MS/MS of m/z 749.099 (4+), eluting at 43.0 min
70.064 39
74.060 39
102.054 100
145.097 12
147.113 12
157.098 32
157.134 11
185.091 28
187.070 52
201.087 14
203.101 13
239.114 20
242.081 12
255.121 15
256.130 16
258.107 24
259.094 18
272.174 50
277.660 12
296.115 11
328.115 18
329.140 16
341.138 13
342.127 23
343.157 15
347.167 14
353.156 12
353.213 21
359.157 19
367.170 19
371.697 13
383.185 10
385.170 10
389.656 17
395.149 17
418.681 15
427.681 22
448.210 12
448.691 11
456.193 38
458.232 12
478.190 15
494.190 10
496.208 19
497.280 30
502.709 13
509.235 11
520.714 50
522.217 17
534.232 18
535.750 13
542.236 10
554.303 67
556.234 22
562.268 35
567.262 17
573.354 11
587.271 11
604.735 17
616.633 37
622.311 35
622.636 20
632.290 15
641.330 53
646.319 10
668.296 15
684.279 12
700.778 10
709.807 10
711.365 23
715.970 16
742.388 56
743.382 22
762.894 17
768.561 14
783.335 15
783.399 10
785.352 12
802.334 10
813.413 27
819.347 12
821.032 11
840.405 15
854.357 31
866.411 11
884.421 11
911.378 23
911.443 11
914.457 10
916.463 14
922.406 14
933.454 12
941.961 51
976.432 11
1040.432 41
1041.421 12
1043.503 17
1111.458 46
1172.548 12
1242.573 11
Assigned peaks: y2 (272.17), y4 (497.28), y5 (554.30), y5²⁺ (277.66), y6 (641.33), y7 (742.39), y7²⁺ (371.70), y8 (813.41), y9 (914.46), y10 (1043.50), y11 (1172.55), y12²⁺ (622.31), y15²⁺ (762.89), y19²⁺ (941.96), b2 (239.11), b3 (367.17), b4 (496.21), b5 (567.26), b6 (668.30), b7 (783.34), b8 (854.36), b8²⁺ (427.68), b9 (911.38), b9²⁺ (456.19), b10 (1040.43), b10²⁺ (520.71), b11 (1111.46), b11²⁺ (556.23), b17²⁺ (819.35), y18-H2O²⁺ (884.42), y19-NH3²⁺ (933.45), b8-H2O²⁺ (418.68), a1 (74.06), int. PS-CO (157.10), int. PS (185.09), int. DA (187.07), int. EA (201.09), int. APS (256.13), int. QE (258.11), int. APSS (343.16), int. ATDA (359.16), int. EAPS (385.17), immonium P (70.06), immonium E (102.05)
Ranked matches:
- THQEATDAGEAPSSSPALAEETATSGPQPR	confident, 99%
PTMs: none
Calculated monoisotopic mass: 2992.3646 Da
Matched intensity: 61%
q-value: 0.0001
Stretches of unproven order: T1-H2, P12-S15, P16-A17, P27-Q28, P29-R30

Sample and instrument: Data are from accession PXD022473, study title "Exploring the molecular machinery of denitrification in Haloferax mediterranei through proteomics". Sample: Haloferax mediterranei ATCC 33500. Experimental condition: strain: R-4 (ATCC 33500); material: membrane fraction (detergent micelles); genotype: wild type; treatment: anaerobic with 50 mM nitrate (denitrifying); time: 6 days anaerobic incubation; medium: 20% salt water with 0.5% yeast extract; extract: Triton X-100 solubilised membrane proteins; method: reversed-phase peptide LC, positive ESI QTOF, Auto MS/MS. Digestion was done with trypsin. Tandem mass spectra were obtained by CID.